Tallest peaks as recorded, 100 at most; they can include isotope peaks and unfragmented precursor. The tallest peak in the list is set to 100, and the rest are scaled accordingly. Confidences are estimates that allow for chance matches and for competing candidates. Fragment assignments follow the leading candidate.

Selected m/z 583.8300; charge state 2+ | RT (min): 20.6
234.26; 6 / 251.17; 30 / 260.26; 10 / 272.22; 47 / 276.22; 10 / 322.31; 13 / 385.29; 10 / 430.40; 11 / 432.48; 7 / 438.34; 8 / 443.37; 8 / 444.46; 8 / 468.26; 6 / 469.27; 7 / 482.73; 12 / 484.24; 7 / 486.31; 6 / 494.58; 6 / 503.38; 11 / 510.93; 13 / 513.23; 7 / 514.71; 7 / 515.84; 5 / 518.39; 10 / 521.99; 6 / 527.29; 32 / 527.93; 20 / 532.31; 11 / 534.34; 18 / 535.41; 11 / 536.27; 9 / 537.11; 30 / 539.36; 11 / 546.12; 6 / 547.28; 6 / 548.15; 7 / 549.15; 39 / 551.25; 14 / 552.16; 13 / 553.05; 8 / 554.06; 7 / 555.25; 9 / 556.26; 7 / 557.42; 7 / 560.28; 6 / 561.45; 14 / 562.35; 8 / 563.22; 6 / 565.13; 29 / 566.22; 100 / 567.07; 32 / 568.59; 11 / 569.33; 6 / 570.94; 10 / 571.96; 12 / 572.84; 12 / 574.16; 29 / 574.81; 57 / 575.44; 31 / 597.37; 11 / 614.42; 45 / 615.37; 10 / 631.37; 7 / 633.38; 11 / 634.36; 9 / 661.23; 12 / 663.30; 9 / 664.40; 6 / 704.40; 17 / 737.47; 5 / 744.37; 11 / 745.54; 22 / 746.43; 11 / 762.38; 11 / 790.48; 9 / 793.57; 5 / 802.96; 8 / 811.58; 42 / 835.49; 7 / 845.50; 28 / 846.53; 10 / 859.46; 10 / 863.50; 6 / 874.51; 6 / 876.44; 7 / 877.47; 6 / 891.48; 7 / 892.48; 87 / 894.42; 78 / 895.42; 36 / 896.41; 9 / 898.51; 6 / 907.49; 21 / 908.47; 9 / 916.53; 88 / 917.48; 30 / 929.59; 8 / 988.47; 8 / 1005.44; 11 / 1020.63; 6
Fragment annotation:
m/z 260.26: y2 +LK
m/z 503.38: y4 +QD
m/z 631.37: y5 +Q
m/z 744.37: y6 +L
m/z 845.50: y7 +T
m/z 916.53: y8 +A
m/z 527.29: y9++ +H
m/z 251.17: b2 +LH
m/z 322.31: b3 +A
m/z 907.49: b8
m/z 1020.63: b9 +L
m/z 486.31: y4-NH3
m/z 898.51: y8-H2O
m/z 518.39: b5-H2O or y9-H2O++
m/z 574.81: precursor-H2O++
m/z 846.53: y7 13C
m/z 908.47: b8 13C
m/z 917.48: y8 13C
ID: LHATLQQDLK 0.99
Modified residues: none
Formula: C51H87N15O16
Error: -0.1 ppm
Explained intensity: 23%
Cleavages seen: 8 of 9
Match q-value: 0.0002
Source protein: Protein CLP1 homolog (CHLRE_03g194800v5, A0A2K3DYJ8)
Location: 265-274
Taxon: Chlamydomonas reinhardtii
Observed mass: 1165.645 Da

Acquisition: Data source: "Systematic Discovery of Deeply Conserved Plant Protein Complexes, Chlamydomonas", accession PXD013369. In terms of species, the sample is from Chlamydomonas reinhardtii. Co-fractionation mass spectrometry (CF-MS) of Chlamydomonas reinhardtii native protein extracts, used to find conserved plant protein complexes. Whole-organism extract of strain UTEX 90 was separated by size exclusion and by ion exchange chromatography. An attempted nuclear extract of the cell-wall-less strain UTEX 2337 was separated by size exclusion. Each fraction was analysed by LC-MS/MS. Recorded for this sample: run type: fraction series; material: whole cells; fraction: 50. Digestion of the proteins employed trypsin. Fragmentation was carried out by CID. The fragment scans are low resolution (about ±0.5 m/z).